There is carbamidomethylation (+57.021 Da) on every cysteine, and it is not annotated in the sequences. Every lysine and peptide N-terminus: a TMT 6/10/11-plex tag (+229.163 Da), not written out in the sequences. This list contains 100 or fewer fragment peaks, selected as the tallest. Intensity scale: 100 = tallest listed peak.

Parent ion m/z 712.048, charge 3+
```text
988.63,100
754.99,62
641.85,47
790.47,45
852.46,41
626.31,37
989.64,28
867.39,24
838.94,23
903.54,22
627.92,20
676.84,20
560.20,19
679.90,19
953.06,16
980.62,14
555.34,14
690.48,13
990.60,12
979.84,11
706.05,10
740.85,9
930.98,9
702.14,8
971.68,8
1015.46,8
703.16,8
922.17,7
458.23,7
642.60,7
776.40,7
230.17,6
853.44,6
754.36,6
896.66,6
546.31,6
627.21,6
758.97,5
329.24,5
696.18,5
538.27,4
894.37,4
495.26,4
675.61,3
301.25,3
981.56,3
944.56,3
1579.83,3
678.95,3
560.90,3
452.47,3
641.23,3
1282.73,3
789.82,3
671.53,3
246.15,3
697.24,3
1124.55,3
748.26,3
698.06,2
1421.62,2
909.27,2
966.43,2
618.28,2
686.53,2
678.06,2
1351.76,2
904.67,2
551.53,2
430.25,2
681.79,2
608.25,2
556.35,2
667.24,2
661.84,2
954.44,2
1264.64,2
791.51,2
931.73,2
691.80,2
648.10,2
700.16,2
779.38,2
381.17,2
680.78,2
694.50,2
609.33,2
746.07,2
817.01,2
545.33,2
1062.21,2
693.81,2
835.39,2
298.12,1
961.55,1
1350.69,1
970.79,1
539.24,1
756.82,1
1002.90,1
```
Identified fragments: y5 (555.34), y6 +A (626.31), y8 +PE (852.46), y9 +Y (1015.46), y12²⁺ +GSK (758.97), y14²⁺ +EC (903.54), b1 +V (329.24), b3 +EC (618.28), b6²⁺ +GSK (560.20), b7 +Y (1282.73), b7²⁺ (641.85), b8²⁺ +P (690.48), b9²⁺ +E (754.99), b10 +A (1579.83), b10²⁺ (790.47), b13²⁺ +PPS (930.98), b14²⁺ +V (980.62), y5-NH3 (538.27), a1 (301.25), a2 (430.25), y13²⁺ or b11²⁺ (838.94), precursor-H2O³⁺ (706.05), y5-NH3 isotope (539.24), y5 isotope (556.35), y6 isotope (627.21), y8 isotope (853.44)
Ranking:
1) VECGSKYPEAPPSVR - high
Chemical formula: C88[13C]8H154N22[15N]2O28S; Intensity explained: 47%; Protein: Ubiquitin-conjugating enzyme E2 variant 2 (Ube2v2, Q7M767); Location: 67-81; Residues whose order the peaks leave open: E2-C3, G4-K6, P11-S13

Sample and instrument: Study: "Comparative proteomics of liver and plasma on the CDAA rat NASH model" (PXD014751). The sample is from Rattus norvegicus. Conditions of this sample: strain: Han Wistar (RjHan:WI); time: 12 weeks on diet; diet: CDAA and CSAA animals mixed in one TMT plex. Proteolytic enzyme: trypsin. Measured on Orbitrap Fusion Lumos (CID). Fragment masses are of low resolution, good to about 0.5 m/z.